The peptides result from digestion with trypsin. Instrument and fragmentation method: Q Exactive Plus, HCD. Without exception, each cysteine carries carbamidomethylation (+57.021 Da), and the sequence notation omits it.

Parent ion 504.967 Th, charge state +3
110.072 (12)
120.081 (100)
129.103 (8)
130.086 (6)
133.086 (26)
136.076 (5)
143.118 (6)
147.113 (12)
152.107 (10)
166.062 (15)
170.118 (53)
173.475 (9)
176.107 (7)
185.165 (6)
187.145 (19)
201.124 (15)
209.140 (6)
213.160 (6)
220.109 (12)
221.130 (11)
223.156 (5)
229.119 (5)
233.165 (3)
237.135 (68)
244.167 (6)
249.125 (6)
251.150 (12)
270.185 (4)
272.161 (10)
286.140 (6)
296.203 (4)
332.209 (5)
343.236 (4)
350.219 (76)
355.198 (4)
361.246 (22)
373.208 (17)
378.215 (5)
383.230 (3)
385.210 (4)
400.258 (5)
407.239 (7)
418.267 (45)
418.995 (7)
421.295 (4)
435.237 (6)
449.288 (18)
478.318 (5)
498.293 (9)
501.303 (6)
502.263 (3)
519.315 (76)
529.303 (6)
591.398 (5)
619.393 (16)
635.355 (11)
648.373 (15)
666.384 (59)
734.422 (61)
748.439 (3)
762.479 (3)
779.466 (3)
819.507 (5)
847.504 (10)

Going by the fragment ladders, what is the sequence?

With a charge of 3+, the precursor at m/z 504.967 amounts to 1511.879 Da as a neutral molecule.

Starting from water plus a proton (19.018), the y series reads from the C-terminus:
y1 147.113: +128.095 = K
y ion 361.246: +214.133 = a gap that may be L/I + T (this step gives no order)
y ion 418.267: +57.021 = G
y ion 519.315: +101.048 = T
y ion 666.384: +147.069 = F
y ion 779.466: +113.082 = L/I
Interval from the last y ion to the full peptide (MH+): 733.42 = an unassigned stretch

b ladder, read from the N-terminal end, beginning with a proton (1.007):
b2 237.135: +236.128 = a gap that may be H + V (this step gives no order)
b3 350.219: +113.084 = L/I
b4 449.288: +99.069 = V
b6 619.393: +170.105 = a gap that may be A + V, or G + L/I (this step gives no order)
b7 734.422: +115.029 = D
b8 847.504: +113.082 = L/I

Partial sequence: <gap 236.128>LV<gap 170.105>DLFTG<gap 214.133>K. Each L may be isoleucine.

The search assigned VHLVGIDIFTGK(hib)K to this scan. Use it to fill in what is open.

236.128 Da is VH, whose residues add up to 236.127.
170.105 Da is GI, whose residues add up to 170.106.
214.133 Da is K(hib), whose residues add up to 214.132.
The whole peptide comes to 1511.871 Da, against 1511.879 measured.

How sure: highly likely
Ions assigned:
| m/z | ion |
|---|---|
| 110.07 | immonium H |
| 120.08 | immonium F |
| 129.10 | y1-H2O+ |
| 130.09 | y1-NH3+ |
| 147.11 | y1+ |
| 185.17 | int(LV-CO) |
| 201.12 | y3-NH3++ |
| 209.14 | a2+ |
| 213.16 | int(LV) |
| 221.13 | int(FT-CO) |
| 223.16 | int(HL-CO) |
| 229.12 | int(ID) |
| 237.14 | b2+ |
| 244.17 | int(GK(hib)-CO) |
| 249.13 | int(FT) |
| 251.15 | int(HL) |
| 272.16 | int(GK(hib)) |
| 286.14 | int(GID) |
| 332.21 | b3-H2O+ |
| 343.24 | y2-H2O+ |
| 350.22 | b3+ |
| 355.20 | int(TGK(hib)-H2O) |
| 361.25 | y2+ |
| 373.21 | int(TGK(hib)) |
| 385.21 | int(VGID) |
| 400.26 | y3-H2O+ |
| 407.24 | int(HLVG) |
| 418.27 | y3+ |
| 421.30 | a4+ |
| 449.29 | b4+ |
| 501.30 | y4-H2O+ |
| 519.32 | y4+ |
| 591.40 | a6+ |
| 619.39 | b6+ |
| 648.37 | y5-H2O+ |
| 666.38 | y5+ |
| 734.42 | b7+ |
| 779.47 | y6+ |
| 819.51 | a8+ |
| 847.50 | b8+ |